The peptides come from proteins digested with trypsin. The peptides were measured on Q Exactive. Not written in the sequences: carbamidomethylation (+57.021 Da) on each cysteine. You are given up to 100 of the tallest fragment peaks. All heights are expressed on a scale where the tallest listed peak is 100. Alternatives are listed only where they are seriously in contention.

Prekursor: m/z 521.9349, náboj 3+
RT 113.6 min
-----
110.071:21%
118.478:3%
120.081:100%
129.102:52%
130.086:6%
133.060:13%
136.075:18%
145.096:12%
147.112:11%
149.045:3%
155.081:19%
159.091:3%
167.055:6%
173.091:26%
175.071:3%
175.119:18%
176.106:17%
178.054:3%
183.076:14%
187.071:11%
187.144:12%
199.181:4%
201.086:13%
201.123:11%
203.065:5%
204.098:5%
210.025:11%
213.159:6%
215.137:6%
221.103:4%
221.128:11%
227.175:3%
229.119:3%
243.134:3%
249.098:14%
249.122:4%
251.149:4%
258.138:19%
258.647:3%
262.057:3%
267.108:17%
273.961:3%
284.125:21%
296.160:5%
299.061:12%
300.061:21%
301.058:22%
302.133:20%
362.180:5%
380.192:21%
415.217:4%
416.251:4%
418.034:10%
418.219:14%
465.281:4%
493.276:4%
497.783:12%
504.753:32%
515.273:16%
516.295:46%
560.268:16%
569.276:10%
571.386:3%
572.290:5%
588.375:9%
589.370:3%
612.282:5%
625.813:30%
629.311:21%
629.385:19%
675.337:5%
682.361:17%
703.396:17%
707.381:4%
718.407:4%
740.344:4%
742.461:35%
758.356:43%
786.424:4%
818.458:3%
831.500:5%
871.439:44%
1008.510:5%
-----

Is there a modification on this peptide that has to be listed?
No modifications to list.

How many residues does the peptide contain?
Its length is 14 residues.

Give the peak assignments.
110.071 [imm H]; 159.091 [imm W]; 173.091 [a2]; 175.119 [y1]; 183.076 [b2-H2O]; 201.086 [b2]; 258.138 [y4++]; 296.160 [b3-H2O]; 362.180 [int LEH-H2O]; 380.192 [int LEH]; 418.219 [y3]; 493.276 [int LLEH]; 504.753 [y9++]; 515.273 [y4]; 560.268 [y10-H2O++]; 569.276 [y10++]; 572.290 [y5]; 612.282 [y6-NH3]; 625.813 [y11++]; 629.311 [y6]; 675.337 [b6-H2O]; 682.361 [y12++]; 740.344 [y7-H2O]; 758.356 [y7]; 871.439 [y8]; 1008.510 [y9]

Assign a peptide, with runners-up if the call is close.
* EALLEHLEGGPGWR (very high)

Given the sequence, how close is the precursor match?
Theoretical m/z 521.9353; mass error -0.8 ppm.

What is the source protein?
Pyochelin synthetase PchF (pchF, Q9HWG4), residues 46 to 59.

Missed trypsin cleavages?
No.

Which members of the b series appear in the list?
b2.